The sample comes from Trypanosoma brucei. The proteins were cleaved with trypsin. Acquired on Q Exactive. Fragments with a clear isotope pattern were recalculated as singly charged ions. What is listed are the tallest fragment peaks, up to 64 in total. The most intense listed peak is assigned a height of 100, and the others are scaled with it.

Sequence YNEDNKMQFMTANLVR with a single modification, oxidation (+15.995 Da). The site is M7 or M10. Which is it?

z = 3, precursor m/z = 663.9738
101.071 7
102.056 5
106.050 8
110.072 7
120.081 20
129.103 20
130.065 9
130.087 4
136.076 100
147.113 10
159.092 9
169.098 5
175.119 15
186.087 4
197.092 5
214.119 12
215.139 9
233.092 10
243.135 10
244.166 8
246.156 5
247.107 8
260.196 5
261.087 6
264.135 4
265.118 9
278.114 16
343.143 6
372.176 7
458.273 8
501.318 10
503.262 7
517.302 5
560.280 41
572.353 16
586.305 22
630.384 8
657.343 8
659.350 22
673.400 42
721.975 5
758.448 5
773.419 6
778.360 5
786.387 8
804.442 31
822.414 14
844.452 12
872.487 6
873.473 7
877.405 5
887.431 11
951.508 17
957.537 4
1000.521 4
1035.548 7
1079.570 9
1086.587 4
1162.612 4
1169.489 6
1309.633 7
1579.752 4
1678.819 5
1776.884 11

Modification at M7 explains y7 at 804.442, y8 at 951.508 and y9 at 1079.570; modification at M10 does not. M7 is the site: YNEDNKM(+15.99)QFMTANLVR.

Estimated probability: 0.99
Ion assignments: 101.071 Q immonium, 102.056 E immonium, 120.081 F immonium, 136.076 Y immonium, 175.119 y1, 261.087 b2-NH3, 278.114 b2, 501.318 y4, 572.353 y5, 673.400 y6, 804.442 y7, 951.508 y8, 1079.570 y9, 1162.612 y10-CH4SO